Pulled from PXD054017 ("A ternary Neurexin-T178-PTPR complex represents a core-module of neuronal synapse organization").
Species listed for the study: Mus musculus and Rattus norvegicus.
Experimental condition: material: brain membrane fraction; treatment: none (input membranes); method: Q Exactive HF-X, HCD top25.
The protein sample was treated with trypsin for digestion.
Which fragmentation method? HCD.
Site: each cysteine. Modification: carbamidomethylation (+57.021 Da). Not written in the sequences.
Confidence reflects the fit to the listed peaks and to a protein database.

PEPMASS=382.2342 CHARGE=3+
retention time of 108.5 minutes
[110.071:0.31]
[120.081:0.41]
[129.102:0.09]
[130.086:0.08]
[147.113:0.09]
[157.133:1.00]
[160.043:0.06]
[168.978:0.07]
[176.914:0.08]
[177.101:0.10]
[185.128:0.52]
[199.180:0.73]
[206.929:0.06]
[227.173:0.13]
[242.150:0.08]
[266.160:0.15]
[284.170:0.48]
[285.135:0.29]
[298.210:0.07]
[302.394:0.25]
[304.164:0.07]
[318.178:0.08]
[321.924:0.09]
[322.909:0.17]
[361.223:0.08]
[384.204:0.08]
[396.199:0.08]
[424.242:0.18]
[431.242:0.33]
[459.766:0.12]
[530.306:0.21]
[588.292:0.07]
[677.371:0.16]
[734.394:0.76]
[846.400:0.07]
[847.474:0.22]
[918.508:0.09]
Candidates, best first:
* IIALGFVFHK (0.99)
PTMs: none | Matched intensity: 85% | Bonds covered: 8 of 9 | Observed mass: 1143.681 Da | Residues whose order the peaks leave open: none
Identified fragments: y1 at 147.113, y2 at 284.170, y3 at 431.242, y4 at 530.306, y5 at 677.371, y6 at 734.394, y7 at 847.474, y7++ at 424.242, y8 at 918.508, y8++ at 459.766, b2 at 227.173, b3 at 298.210, y1-H2O at 129.102, y1-NH3 at 130.086, y2-H2O at 266.160, a2 at 199.180, int IA-CO at 157.133, int IA at 185.128, int ALG at 242.150, int FH at 285.135, int GFV at 304.164, int LGF at 318.178, int VFH at 384.204, imm(H) at 110.071, imm(F) at 120.081